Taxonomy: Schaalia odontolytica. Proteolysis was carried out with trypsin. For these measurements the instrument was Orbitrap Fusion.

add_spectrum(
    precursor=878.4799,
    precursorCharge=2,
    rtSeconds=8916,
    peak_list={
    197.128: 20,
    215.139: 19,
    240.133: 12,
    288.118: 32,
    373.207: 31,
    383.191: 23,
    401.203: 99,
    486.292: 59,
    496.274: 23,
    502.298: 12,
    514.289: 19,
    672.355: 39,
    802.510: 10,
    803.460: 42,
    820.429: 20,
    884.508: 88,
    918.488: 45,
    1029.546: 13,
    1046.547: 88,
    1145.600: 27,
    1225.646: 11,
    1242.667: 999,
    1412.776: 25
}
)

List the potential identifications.
1. ITEGIPVQDSTIVVER (prob. 99%)

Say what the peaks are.
ion	m/z
y4	502.298
y7 +STI	803.460
y8 +D	918.488
y9 +Q	1046.547
y11 +PV	1242.667
y13 +GI	1412.776
b2 +IT	215.139
b4 +EG	401.203
b5 +I	514.289
y11-NH3	1225.646
b2-H2O	197.128
b4-H2O	383.191
b5-H2O	496.274
a4	373.207
a5	486.292
internal TEG	288.118

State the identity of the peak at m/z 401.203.
The signal at m/z 401.203 is annotated b4: the first 4 residues (ITEG), charge 1+.

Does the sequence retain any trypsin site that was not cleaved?
Zero.

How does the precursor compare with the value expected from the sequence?
The m/z should be 878.4780 in theory, so the error is +2.2 ppm.

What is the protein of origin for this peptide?
Succinate--CoA ligase [ADP-forming] subunit alpha (sucD, A0A2I1I194), residues 114 to 129.